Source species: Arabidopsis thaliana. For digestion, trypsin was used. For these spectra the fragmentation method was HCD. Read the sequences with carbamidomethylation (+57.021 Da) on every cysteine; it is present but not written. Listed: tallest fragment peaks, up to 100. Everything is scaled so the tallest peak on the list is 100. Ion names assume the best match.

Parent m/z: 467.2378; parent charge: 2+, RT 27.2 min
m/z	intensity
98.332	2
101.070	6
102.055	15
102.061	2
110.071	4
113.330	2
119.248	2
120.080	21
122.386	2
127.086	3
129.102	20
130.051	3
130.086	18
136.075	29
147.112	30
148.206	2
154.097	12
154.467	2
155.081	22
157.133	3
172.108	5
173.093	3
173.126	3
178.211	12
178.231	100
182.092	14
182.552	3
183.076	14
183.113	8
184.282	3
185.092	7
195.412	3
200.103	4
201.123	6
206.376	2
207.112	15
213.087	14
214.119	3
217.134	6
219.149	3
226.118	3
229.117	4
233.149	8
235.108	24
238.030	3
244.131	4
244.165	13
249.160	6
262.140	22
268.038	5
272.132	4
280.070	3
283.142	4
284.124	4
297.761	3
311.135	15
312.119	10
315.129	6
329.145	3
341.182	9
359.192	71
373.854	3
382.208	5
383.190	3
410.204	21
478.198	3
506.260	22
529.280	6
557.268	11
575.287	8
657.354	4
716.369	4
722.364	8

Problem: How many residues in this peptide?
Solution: Number of residues: 8.

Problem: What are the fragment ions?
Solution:
* 359.192 = y_3
* 147.112 = y_1
* 506.260 = y_4
* 262.140 = y_2
* 120.080 = imm. F
* 410.204 = b_4-H2O
* 129.102 = y_1-H2O
* 130.086 = y_1-NH3
* 311.135 = b_3-H2O
* 102.055 = imm. E
* 213.087 = PD internal
* 182.092 = b_2-H2O
* 183.076 = b_2-NH3
* 557.268 = b_5-H2O
* 312.119 = b_3-NH3
* 341.182 = y_3-H2O
* 575.287 = b_5
* 185.092 = PD-CO internal
* 101.070 = a_1
* 201.123 = EV-CO internal
* 172.108 = a_2
* 244.131 = y_2-H2O
* 200.103 = b_2
* 229.117 = EV internal
* 716.369 = y_6-H2O
* 329.145 = b_3

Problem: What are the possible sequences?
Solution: QAEVFPDK (confidence 98%)

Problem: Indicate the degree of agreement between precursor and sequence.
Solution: Referenced to the computed m/z of 467.2374, the error is +0.7 ppm.

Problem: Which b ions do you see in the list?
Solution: b2, b3 and b5.